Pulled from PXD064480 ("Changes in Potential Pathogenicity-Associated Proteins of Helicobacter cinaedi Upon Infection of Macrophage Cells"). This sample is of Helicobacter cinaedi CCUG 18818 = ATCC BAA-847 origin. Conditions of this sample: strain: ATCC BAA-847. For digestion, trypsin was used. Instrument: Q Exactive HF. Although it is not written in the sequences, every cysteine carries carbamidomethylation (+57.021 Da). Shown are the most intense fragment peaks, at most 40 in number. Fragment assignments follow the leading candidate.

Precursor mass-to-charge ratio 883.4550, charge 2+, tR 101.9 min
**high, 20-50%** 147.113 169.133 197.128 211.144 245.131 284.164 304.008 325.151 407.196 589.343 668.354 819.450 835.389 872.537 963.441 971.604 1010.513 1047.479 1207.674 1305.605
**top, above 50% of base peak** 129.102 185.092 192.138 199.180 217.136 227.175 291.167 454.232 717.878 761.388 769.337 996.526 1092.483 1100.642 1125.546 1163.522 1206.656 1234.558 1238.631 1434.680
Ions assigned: [(147.113, "y1 +K"), (291.167, "y3 +SG"), (454.232, "y4 +Y"), (769.337, "y7 +AED"), (1010.513, "y9 +KL"), (1125.546, "y10 +D"), (1238.631, "y11 +I"), (717.878, "y13^2 +PV"), (761.388, "y14^2 +S"), (245.131, "b2 +ML"), (129.102, "y1-H2O"), (217.136, "a2")]
Sequences that fit: {"MLSPVIDKLAEDYSGK": "very strong"}
Precursor error: -0.8 ppm
Matched intensity: 34%
Cleavages seen: 9 of 15
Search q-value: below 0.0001
Species: Helicobacter cinaedi
Residues whose order the peaks leave open: M1-L2, P4-V5, K8-L9, A10-D12, S14-G15